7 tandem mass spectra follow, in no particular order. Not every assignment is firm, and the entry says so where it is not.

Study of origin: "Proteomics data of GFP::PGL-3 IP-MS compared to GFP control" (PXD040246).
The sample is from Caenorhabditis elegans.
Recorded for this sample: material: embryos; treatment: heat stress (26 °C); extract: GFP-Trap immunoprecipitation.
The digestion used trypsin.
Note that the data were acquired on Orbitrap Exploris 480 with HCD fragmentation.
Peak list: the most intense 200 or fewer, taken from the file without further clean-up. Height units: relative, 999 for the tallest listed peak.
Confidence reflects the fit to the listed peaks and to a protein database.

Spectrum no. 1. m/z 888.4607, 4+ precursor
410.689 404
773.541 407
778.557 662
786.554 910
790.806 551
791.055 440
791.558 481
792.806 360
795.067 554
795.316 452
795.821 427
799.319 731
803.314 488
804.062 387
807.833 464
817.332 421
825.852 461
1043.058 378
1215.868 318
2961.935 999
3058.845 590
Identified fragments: no assignments
Peptide: none found
Precursor neutral mass: 3549.814 Da

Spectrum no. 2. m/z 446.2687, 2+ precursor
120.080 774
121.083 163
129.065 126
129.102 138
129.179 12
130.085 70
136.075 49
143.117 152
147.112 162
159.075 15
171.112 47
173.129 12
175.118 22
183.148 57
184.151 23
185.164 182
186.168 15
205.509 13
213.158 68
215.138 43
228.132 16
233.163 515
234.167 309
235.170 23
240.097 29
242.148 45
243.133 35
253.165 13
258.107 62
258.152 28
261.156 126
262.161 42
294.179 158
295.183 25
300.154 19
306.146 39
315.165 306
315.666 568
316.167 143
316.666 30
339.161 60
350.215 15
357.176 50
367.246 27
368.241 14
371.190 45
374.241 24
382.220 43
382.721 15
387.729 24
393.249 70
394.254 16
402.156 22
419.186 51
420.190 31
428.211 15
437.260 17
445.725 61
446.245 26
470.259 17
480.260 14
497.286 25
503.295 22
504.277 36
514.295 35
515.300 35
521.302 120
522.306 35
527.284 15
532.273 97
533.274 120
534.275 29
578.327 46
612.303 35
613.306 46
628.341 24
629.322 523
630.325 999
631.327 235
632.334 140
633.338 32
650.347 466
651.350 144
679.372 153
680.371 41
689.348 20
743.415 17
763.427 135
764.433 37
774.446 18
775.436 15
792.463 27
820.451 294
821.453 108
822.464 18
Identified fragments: 147.112 (y1 +K); 261.156 (y2 +N); 374.241 (y3 +I); 521.302 (y4 +F); 578.327 (y5 +G); 679.372 (y6 +T); 792.463 (y7 +L); 213.158 (b2 +VL); 129.102 (y1-H2O); 130.085 (y1-NH3); 503.295 (y4-H2O); 504.277 (y4-NH3); 774.446 (y7-H2O); 775.436 (y7-NH3); 387.729 (y7-H2O++); 185.164 (a2); 437.260 (parent-H2O++); 306.146 (int. TGF); 120.080 (F immonium); 121.083 (F immonium isotope); 186.168 (a2 isotope); 262.161 (y2 isotope); 522.306 (y4 isotope); 680.371 (y6 isotope)
Peptide: VLTGFINK
Conf.: 98%
PTMs: none
From protein: Polycomb protein mes-3 (mes-3, Q10665)
Species: Caenorhabditis elegans
Precursor neutral mass: 890.523 Da

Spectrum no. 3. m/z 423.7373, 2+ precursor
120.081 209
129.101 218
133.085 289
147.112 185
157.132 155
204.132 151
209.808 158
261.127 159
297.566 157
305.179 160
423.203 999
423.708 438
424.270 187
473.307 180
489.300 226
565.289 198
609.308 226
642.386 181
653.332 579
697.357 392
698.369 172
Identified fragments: no assignments
Peptide: not identified
Precursor neutral mass: 845.460 Da

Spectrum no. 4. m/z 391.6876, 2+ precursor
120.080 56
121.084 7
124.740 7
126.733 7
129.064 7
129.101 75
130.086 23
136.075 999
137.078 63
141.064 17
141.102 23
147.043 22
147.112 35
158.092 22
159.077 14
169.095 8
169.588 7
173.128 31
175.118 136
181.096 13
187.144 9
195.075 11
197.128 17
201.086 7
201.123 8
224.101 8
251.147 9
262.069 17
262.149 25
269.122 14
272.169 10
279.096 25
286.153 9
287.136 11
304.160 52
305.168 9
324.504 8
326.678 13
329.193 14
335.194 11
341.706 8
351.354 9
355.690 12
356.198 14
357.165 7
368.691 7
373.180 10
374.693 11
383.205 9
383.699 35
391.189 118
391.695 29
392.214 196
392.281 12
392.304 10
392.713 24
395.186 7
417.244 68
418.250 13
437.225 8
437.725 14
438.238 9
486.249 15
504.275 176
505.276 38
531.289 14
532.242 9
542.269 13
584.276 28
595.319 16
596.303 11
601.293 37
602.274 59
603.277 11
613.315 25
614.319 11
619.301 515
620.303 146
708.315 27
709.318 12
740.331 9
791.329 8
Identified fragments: no assignments
Peptide: none found
Precursor neutral mass: 781.361 Da

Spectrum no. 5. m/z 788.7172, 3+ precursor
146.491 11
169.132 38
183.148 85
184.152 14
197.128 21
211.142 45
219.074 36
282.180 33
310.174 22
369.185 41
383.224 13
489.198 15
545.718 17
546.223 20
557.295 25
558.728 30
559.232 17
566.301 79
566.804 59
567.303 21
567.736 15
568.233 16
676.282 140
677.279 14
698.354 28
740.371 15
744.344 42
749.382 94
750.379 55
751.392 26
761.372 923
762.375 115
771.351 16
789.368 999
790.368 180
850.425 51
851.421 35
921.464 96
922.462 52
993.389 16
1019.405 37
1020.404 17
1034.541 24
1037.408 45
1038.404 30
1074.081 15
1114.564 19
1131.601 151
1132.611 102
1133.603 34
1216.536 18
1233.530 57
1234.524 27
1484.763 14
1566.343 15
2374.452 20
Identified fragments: no assignments
Peptide: not identified
Precursor neutral mass: 2363.130 Da

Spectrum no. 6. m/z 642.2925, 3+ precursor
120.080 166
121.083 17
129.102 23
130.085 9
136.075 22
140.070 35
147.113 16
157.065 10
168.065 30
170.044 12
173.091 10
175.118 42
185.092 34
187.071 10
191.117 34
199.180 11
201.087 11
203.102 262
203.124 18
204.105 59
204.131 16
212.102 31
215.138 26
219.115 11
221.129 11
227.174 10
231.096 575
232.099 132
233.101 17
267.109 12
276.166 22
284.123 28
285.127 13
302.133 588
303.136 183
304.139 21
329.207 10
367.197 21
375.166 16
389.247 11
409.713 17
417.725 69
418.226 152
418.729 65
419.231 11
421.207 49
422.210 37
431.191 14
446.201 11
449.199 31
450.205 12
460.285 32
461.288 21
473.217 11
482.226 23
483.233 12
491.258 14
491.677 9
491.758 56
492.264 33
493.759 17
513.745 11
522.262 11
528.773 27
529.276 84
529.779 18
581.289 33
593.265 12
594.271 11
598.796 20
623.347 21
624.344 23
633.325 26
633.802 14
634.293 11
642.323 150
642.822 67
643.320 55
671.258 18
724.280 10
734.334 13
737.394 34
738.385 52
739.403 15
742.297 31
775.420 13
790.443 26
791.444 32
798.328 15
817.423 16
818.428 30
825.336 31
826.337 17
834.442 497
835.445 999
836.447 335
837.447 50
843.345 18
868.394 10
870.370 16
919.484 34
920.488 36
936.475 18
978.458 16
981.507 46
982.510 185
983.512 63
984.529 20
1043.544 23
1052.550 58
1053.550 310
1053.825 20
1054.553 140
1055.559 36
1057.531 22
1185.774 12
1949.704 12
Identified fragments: no assignments
Peptide: no confident match
Precursor neutral mass: 1923.856 Da

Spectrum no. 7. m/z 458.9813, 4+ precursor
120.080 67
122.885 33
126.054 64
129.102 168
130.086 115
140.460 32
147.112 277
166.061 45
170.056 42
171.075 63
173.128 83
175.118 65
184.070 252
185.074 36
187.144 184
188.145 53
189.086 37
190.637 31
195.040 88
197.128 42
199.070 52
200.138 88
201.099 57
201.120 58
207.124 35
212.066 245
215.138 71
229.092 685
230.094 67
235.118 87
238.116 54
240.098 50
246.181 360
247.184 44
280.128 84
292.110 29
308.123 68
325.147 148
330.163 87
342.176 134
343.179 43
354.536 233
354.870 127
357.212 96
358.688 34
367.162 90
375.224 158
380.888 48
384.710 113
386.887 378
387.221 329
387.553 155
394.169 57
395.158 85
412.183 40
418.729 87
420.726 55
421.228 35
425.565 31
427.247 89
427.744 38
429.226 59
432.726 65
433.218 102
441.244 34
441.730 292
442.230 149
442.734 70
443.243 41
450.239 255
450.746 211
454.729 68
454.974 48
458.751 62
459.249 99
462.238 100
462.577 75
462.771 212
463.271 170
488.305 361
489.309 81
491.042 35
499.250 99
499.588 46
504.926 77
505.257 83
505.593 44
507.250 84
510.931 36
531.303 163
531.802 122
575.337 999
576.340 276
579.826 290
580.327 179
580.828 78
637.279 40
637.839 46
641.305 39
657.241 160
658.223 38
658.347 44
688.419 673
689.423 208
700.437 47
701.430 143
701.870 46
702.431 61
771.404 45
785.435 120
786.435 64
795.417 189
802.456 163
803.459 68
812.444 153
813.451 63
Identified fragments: no assignments
Peptide: no reliable match
Precursor neutral mass: 1831.896 Da